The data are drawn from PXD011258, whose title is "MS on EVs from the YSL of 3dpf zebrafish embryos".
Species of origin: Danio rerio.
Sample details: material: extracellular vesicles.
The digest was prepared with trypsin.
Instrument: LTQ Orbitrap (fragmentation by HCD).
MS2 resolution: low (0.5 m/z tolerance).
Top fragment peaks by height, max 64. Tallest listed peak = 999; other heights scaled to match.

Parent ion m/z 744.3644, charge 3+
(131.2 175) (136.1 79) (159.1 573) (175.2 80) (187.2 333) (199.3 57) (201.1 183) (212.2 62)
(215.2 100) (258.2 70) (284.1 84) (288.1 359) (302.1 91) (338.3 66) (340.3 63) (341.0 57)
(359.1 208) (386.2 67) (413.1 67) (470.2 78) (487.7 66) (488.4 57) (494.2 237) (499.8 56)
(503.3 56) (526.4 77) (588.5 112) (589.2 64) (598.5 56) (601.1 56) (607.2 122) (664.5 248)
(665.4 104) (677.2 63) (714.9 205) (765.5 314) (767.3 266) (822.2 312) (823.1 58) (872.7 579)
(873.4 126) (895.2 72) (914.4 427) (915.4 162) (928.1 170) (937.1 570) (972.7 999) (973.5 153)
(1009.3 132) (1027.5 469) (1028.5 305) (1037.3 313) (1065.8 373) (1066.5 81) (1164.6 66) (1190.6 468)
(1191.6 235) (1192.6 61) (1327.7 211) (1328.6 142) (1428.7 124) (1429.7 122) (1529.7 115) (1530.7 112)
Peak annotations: 175.2 is y1 +R, 338.3 is y2 +Y, 494.2 is y4 +GV, 607.2 is y5 +L, 767.3 is y6 +C[Carbamidomethyl], 914.4 is y7 +F, 1027.5 is y8 +L, 1190.6 is y9 +Y, 1327.7 is y10 +H, 664.5 is y10 2+, 1428.7 is y11 +T, 714.9 is y11 2+, 1529.7 is y12 +T, 765.5 is y12 2+, 822.2 is y13 2+ +I, 872.7 is y14 2+ +T, 937.1 is y15 2+ +E, 972.7 is y16 2+ +A, 1037.3 is y17 2+ +E, 1065.8 is y18 2+ +G, 159.1 is b2 +TG, 288.1 is b3 +E, 359.1 is b4 +A, 589.2 is b6 +ET, 928.1 is y15-H2O 2+, 470.2 is b5-H2O, 131.2 is a2, 136.1 is Imm-Y, 915.4 is y7 13C, 1028.5 is y8 13C, 1191.6 is y9 13C, 1328.6 is y10 13C, 1429.7 is y11 13C, 1530.7 is y12 13C
Leading candidate: TGEAETITTHYLFC[Carbamidomethyl]LGVYR
Match probability: 99%
Formula: C100H151N25O31S
Calculated monoisotopic mass: 2230.0729 Da
Precursor error: -0.7 ppm
Intensity explained: 78%
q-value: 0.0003
Residues the ladder does not order: G16-V17